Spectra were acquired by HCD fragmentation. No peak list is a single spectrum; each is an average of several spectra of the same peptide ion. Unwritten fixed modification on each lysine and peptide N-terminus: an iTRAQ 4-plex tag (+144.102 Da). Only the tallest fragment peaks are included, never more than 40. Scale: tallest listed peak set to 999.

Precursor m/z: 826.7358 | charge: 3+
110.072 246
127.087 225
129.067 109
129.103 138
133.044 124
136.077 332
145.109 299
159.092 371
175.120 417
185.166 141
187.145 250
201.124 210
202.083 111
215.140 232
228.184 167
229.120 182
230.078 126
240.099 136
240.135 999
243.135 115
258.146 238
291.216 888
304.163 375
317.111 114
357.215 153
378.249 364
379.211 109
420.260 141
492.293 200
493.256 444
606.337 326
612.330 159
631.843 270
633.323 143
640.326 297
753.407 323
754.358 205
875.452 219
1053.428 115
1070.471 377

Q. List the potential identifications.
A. AYNFNSNDLLENWFNNSK (confidence 0.99)

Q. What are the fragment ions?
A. [(136.077, "imm Y"), (145.109, "intact tag"), (159.092, "imm W"), (201.124, "internal-DL-CO"), (202.083, "internal-NS"), (215.140, "internal-LE-CO"), (229.120, "internal-DL"), (230.078, "internal-ND"), (243.135, "internal-LE"), (291.216, "y1+"), (317.111, "internal-SND"), (378.249, "y2+"), (379.211, "b2+"), (492.293, "y3+"), (493.256, "b3+"), (606.337, "y4+"), (612.330, "a4+"), (640.326, "b4+"), (753.407, "y5+"), (1070.471, "b8+")]